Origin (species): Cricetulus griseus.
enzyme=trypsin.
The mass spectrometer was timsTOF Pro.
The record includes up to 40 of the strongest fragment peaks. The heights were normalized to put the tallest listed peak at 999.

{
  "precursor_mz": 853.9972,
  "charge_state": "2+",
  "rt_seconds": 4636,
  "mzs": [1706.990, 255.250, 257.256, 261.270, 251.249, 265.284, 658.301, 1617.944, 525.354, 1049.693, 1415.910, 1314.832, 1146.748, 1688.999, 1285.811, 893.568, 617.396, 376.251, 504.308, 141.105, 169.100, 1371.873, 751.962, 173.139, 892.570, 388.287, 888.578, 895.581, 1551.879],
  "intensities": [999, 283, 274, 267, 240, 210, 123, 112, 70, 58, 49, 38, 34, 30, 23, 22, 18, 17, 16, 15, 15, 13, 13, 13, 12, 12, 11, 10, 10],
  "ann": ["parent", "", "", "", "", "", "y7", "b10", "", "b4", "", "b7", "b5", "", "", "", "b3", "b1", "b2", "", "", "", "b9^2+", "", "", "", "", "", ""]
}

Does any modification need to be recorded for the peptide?
Yes. Reportable: a TMTpro tag on the N-terminus and a TMTpro tag on K4.

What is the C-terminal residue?
It is alanine (A).

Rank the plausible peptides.
[TMTpro]-AQLK[TMTpro]PPATSDA (confidence 0.99)

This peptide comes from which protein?
Integrin alpha-5 (Itga5, A0A061IJ01), residues 1043 to 1053 (not unique: other genes encoding it, 2).

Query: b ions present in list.
b1, b2, b3, b4, b5, b7, b9 and b10.

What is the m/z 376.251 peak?
m/z 376.251 = b1; the first residue (A), charge 1+.

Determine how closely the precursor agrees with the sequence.
The calculated value is m/z 854.0003, and the resulting error is -3.6 ppm.